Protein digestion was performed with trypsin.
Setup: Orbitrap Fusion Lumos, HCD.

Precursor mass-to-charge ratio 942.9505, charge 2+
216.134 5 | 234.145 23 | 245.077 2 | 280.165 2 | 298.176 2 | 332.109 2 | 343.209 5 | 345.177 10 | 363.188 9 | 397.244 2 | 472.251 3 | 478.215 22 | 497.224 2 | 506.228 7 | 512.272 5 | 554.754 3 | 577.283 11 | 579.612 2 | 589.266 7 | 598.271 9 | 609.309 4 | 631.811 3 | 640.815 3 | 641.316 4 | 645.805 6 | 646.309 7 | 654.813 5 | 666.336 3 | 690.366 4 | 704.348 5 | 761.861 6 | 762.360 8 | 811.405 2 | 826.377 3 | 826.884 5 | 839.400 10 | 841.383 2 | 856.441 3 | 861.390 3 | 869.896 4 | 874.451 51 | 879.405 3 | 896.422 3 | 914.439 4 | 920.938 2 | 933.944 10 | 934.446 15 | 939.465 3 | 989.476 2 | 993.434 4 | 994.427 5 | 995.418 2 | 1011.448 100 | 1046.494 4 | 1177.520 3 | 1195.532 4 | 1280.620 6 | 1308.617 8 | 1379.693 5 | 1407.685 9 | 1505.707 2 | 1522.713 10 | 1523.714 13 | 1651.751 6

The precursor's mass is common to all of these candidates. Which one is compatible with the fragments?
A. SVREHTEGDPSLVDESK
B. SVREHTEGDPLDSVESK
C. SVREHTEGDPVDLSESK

A, namely SVREHTEGDPSLVDESK. Compare the matched b and y ions: 27 for A, 18 for B and 18 for C.

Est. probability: 0.99
Fragment assignments: b9 1011.448, y8 874.451, y2 234.145, y4 478.215, prec-NH3++ 934.446, b14 13C 1523.714, y5 577.283, b7 839.400, prec-H2O++ 933.944, y3-H2O 345.177, b14 1522.713, b13 1407.685, b11++ 598.271, y3 363.188, b12 1308.617, b14++ 13C 762.360, b9++ 506.228, b11-H2O++ 589.266, b12-H2O++ 13C 646.309, a12 1280.620, b14++ 761.861, b15 1651.751, b12-H2O++ 645.805, b12++ 654.813, a13 1379.693, int PSLVD 512.272, b13++ 704.348, y2-H2O 216.134, b3 343.209, b9-NH3 994.427, b15++ 13C 826.884, b5 609.309, b16++ 869.896, int PSLVDE 641.316, b9-H2O 993.434, y10 1046.494, b11 1195.532, y6 690.366, b10++ 554.754, b11-H2O 1177.520, b4 472.251, y8-H2O 856.441, b16-NH3++ 861.390, b15++ 826.377, b8 896.422, int PSL-H2O 280.165, y9 989.476, int DES 332.109, a7 811.405, int PSL 298.176, b9-H2O++ 497.224, int DE 245.077, int PSLV 397.244, y15-NH3++ 841.383